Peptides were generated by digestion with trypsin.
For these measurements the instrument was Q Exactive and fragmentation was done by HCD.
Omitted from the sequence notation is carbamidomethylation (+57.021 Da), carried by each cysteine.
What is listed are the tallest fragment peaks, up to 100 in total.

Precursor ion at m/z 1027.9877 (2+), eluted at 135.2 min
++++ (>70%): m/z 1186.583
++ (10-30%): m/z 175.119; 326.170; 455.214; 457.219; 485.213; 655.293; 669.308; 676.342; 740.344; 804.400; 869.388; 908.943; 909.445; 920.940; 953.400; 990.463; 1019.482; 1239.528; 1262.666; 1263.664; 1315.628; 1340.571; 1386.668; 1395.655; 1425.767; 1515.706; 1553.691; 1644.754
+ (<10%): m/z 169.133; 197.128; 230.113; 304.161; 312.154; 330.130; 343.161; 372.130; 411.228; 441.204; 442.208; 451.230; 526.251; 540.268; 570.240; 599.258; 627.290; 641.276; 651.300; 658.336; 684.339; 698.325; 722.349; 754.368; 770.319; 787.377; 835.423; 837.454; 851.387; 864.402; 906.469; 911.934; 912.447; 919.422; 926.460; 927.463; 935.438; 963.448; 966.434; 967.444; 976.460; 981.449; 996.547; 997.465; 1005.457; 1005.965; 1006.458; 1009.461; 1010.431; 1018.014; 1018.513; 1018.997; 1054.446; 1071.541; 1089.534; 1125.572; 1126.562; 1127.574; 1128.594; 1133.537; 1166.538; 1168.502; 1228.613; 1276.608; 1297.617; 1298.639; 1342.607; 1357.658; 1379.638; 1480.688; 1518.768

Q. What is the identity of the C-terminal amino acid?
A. R = arginine.

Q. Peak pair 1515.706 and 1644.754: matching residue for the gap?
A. Observed difference: 129.048. Matching residue: glutamate (E). Residue mass: 129.043.

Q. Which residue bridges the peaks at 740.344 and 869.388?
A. Gap: 129.044 | Match: glutamate (E) | Residue mass: 129.043

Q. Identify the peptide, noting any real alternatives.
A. VDPVEEAEPVADQPGAFER, probability 0.99

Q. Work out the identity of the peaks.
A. PV-CO internal at 169.133, y1 at 175.119, PV internal at 197.128, y2 at 304.161, b3 at 312.154, PVE internal at 326.170, EEA internal at 330.130, b4 at 411.228, y3 at 451.230, PVEE internal at 455.214, PVEEA internal at 526.251, b5 at 540.268, b6-H2O at 651.300, PVEEAE internal at 655.293, y6-H2O at 658.336, b6 at 669.308, y6 at 676.342, b7 at 740.344, y7-NH3 at 787.377, y7 at 804.400, b8 at 869.388, y17-H2O²⁺ at 911.934, y8 at 919.422, y17²⁺ at 920.940, b9 at 966.434, b9 iso1 at 967.444, y9 at 990.463, p-NH3²⁺ at 1019.482, y10 at 1089.534, y11 at 1186.583, y12-H2O at 1297.617, y12 at 1315.628, b13 at 1379.638, y13 at 1386.668, y14 at 1515.706, y15 at 1644.754

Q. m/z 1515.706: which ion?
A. m/z 1515.706 represents y14, namely the last 14 residues (EAEPVADQPGAFER), charge 1+.

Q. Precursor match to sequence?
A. Calculated m/z: 1027.9869; error: +0.8 ppm.